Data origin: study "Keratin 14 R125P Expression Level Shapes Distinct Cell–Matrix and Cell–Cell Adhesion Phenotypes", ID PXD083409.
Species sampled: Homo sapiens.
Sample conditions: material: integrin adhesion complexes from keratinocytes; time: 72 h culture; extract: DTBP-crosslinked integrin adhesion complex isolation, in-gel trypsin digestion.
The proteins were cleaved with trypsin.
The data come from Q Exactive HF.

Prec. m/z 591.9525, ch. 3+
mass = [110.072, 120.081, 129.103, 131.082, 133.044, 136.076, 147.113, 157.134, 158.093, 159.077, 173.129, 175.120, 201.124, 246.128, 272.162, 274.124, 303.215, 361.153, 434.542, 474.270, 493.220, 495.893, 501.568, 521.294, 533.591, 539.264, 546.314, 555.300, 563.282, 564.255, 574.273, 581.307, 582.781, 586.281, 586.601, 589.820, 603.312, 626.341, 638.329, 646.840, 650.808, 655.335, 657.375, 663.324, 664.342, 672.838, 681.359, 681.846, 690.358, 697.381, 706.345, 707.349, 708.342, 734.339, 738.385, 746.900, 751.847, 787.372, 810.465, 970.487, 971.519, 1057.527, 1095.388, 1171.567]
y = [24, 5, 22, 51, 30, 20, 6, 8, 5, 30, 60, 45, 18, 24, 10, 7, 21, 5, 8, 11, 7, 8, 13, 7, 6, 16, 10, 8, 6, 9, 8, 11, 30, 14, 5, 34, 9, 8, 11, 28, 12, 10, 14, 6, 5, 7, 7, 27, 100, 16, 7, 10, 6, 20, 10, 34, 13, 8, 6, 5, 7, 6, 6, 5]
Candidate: SLC(cam)IENSC(cam)IAAHDKR
Confidence in the match: 0.99
Modifications: carbamidomethylation on C3 and carbamidomethylation on C8
Formula: C71H120N24O25S2
Precursor error: +3.3 ppm
Intensity explained: 30%
Backbone bonds with an ion: 12 of 14
Protein: Transforming growth factor-beta-induced protein ig-h3 (TGFBI, Q15582)
Precursor neutral mass: 1772.836 Da
Specificity: one end was not made by the enzyme
Residues the ladder does not order: S1-L2, H12-D13
Ion assignments: 173.129 -> a2, 175.120 -> y1, 133.044 -> Imm-C(cam), 110.072 -> Imm-H, 303.215 -> y2, 201.124 -> b2, 697.381 -> y6, 586.281 -> y10²⁺, 650.808 -> y11²⁺, 707.349 -> y12²⁺, 626.341 -> y5, 787.372 -> y13²⁺, 555.300 -> y4, 810.465 -> y7, 1057.527 -> y9, 1171.567 -> y10, 361.153 -> b3, 158.093 -> y1-NH3, 970.487 -> y8